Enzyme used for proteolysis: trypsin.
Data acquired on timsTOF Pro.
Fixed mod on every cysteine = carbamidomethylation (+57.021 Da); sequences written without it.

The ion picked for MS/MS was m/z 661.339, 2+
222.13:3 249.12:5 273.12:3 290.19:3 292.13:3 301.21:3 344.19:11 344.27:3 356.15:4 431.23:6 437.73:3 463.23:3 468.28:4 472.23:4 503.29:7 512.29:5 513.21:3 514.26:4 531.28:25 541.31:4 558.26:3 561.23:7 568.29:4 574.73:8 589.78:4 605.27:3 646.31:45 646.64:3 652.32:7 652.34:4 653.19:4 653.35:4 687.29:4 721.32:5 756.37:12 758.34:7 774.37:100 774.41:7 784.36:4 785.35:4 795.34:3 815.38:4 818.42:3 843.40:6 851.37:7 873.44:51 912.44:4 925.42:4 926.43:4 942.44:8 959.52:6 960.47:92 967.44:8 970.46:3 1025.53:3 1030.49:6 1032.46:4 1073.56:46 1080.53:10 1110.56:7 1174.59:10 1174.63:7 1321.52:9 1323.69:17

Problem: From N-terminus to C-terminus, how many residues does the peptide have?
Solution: It has 11 residues.

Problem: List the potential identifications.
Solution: FTLSVQDQEVR (0.99)

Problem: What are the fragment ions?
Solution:
531.28: y4
646.31: y5
774.37: y6
873.44: y7
960.47: y8
1073.56: y9
1174.59: y10
249.12: b2
514.26: y4-NH3
756.37: y6-H2O
344.19: b3-H2O
431.23: b4-H2O
1030.49: b9-H2O

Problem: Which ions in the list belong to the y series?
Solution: y4, y5, y6, y7, y8, y9 and y10.